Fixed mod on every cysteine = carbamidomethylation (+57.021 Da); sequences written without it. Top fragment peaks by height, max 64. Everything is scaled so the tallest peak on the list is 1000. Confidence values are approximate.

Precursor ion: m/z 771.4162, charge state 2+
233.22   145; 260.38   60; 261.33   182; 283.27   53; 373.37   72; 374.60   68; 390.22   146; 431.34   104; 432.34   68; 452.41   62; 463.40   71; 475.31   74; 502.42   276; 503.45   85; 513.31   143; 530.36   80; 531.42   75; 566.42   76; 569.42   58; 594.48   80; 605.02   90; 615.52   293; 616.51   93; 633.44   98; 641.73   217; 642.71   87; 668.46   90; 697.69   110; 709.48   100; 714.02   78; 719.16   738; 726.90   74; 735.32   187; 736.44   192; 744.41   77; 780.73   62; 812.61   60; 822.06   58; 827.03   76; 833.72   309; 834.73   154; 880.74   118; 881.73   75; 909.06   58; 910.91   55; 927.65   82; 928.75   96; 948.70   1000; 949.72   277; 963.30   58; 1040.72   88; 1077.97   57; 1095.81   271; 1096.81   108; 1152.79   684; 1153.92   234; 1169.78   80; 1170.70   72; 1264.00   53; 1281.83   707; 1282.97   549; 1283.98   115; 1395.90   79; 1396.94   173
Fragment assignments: 233.22 = a2+; 260.38 = y2+; 261.33 = b2+; 390.22 = b3+; 502.42 = y4+; 503.45 = y4+ iso1; 566.42 = a5+; 594.48 = b5+; 615.52 = y5+; 616.51 = y5+ iso1; 641.73 = y11++; 709.48 = b6+; 833.72 = y7+; 834.73 = y7+ iso1; 927.65 = b8+; 948.70 = y8+; 949.72 = y8+ iso1; 1040.72 = b9+; 1095.81 = y9+; 1096.81 = y9+ iso1; 1152.79 = y10+; 1153.92 = y10+ iso1; 1169.78 = b10+; 1170.70 = b10+ iso1; 1281.83 = y11+; 1282.97 = y11+ iso1; 1395.90 = b12+
Potential peptides:
  FLEGFDAFLELLK, firm, 99%
PTMs: none
Elemental formula: C76H112N14O20
Monoisotopic mass: 1540.8177 Da
Matched intensity: 63%
Bond coverage: 10 of 12
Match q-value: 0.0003
Residues whose order the peaks leave open: F1-L2, A7-F8

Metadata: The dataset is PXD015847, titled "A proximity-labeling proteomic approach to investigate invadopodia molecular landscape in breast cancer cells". Sample organism: Homo sapiens. The sample: strain: MDA-MB-231; material: cells; extract: avidin pulldown of biotinylated proteins. Proteins were proteolysed with trypsin. The mass spectrometer used for acquisition was LTQ Orbitrap Velos. Fragment m/z values are accurate only to about 0.5.